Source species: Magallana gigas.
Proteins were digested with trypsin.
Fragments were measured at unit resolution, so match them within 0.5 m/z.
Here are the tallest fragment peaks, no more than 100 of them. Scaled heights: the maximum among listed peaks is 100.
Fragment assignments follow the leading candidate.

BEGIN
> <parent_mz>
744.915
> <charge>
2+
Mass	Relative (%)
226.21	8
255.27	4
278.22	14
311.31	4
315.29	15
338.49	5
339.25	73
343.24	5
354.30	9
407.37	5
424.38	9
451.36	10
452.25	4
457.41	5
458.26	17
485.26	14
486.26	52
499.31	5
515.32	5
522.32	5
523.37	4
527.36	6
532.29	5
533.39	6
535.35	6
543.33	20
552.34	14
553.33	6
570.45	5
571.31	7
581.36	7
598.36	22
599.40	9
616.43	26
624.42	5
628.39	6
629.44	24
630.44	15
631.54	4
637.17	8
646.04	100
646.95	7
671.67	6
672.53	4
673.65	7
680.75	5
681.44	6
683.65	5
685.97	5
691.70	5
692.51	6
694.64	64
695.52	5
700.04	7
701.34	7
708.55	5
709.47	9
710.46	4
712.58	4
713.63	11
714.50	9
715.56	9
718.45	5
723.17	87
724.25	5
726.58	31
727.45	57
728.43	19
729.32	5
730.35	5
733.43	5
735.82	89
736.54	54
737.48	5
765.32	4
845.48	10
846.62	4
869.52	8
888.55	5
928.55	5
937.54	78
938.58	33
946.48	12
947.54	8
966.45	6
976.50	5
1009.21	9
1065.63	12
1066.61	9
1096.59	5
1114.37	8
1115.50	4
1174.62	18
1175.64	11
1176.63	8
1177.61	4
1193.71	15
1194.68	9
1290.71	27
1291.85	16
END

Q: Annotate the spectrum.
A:
* 315.29 = y3 +PAK
* 543.33 = y5 +PM
* 937.54 = y9
* 1065.63 = y10 +K
* 533.39 = y10^2+
* 1193.71 = y11 +Q
* 1290.71 = y12 +P
* 646.04 = y12^2+
* 694.64 = y13^2+ +P
* 424.38 = b4
* 552.34 = b5 +K
* 946.48 = b9
* 1174.62 = b11 +PM
* 278.22 = b3-H2O
* 407.37 = b4-NH3
* 535.35 = b5-NH3
* 718.45 = b7-H2O
* 928.55 = b9-H2O
* 735.82 = prec-H2O^2+
* 553.33 = b5 iso1
* 938.58 = y9 iso1
* 947.54 = b9 iso1
* 1066.61 = y10 iso1
* 1175.64 = b11 iso1
* 1194.68 = y11 iso1
* 1291.85 = y12 iso1

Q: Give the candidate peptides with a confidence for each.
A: TPPQKPSPLPMPAK (very strong)

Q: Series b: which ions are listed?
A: b4, b5, b9 and b11.

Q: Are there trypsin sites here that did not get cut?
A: No.